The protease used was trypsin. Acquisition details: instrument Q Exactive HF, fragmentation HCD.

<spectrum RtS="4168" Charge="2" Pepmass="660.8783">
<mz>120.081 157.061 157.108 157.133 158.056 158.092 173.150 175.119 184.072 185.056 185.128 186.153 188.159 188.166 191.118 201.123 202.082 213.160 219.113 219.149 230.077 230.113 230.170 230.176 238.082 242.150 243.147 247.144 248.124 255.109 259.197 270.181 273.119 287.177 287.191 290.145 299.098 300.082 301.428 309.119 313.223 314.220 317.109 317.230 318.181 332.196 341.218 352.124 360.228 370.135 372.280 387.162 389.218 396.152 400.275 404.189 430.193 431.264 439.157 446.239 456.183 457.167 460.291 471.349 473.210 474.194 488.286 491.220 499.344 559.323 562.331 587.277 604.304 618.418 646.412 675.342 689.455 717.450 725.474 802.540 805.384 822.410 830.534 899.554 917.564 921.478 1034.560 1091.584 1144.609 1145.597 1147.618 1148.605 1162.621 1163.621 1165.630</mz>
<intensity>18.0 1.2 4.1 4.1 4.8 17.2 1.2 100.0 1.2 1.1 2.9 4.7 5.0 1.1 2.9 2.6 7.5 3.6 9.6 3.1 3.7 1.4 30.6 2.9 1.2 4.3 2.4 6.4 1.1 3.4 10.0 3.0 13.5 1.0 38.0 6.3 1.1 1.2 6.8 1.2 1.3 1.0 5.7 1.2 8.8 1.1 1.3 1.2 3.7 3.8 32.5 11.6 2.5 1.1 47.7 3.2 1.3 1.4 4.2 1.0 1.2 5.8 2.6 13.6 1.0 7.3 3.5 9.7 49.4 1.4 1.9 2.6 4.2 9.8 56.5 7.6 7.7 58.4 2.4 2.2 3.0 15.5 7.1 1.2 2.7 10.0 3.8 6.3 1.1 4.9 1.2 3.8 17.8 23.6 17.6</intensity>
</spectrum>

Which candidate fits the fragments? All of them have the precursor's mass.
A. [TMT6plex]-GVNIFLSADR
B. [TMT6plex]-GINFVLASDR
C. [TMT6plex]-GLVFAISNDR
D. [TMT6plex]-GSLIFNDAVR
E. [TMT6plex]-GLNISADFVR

C
b and y ions that find a matching peak: 4 for A, 6 for B, 16 for C, 3 for D and 5 for E.

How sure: almost certain
Fragment matches: 175.119 (y(1)), 290.145 (y(2)), 404.189 (y(3)), 491.220 (y(4)), 604.304 (y(5)), 675.342 (y(6)), 822.410 (y(7)), 921.478 (y(8)), 1034.560 (y(9)), 287.191 (b(1)), 400.275 (b(2)), 499.344 (b(3)), 646.412 (b(4)), 717.450 (b(5)), 830.534 (b(6)), 917.564 (b(7)), 157.108 (y(1)-H2O), 158.092 (y(1)-NH3), 273.119 (y(2)-NH3), 387.162 (y(3)-NH3), 473.210 (y(4)-H2O), 474.194 (y(4)-NH3), 587.277 (y(5)-NH3), 805.384 (y(7)-NH3), 899.554 (b(7)-H2O), 259.197 (a(1)), 372.280 (a(2)), 471.349 (a(3)), 618.418 (a(4)), 689.455 (a(5)), 802.540 (a(6)), 157.133 (AI-CO internal), 184.072 (SN-H2O internal), 185.128 (AI internal), 191.118 (FA-CO internal), 201.123 (IS internal), 202.082 (SN internal), 213.160 (LV internal), 219.113 (FA internal), 219.149 (VF-CO internal), 230.077 (ND internal), 247.144 (VF internal), 299.098 (SND-H2O internal), 317.109 (SND internal), 318.181 (VFA internal), 332.196 (FAI internal), 360.228 (LVF internal), 430.193 (ISND internal), 431.264 (LVFA internal), 120.081 (immonium F), 230.170 (intact tag)